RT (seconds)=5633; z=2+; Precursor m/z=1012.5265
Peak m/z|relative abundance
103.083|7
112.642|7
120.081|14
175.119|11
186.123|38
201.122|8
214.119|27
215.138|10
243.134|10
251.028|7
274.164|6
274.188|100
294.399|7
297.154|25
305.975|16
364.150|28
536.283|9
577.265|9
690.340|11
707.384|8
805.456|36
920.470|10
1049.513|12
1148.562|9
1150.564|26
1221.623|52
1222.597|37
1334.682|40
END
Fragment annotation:
120.081 imm. F
175.119 y1
186.123 a2
201.122 internal VT
214.119 b2
274.188 y2
297.154 b3-H2O
364.150 internal TFD
536.283 y4
577.265 b5
690.340 b6
805.456 y7
920.470 y8
1049.513 y9
1150.564 y10
1221.623 y11
1334.682 y12
First choice: NVTFDIIATEDVGIFDVR
Probability: 90%
Other possibilities: none in contention
Elemental formula: C91H142N22O30
Calculated monoisotopic mass: 2023.0262 Da
Share of listed intensity explained: 79%
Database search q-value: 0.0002
Observed mass: 2023.038 Da

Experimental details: Material from Homo sapiens was analysed. Sample conditions: run type: fraction series; material: kidney cortex biopsy, pooled; fraction: gel slice 05. Digestion protease: trypsin. Which instrument? Q Exactive HF.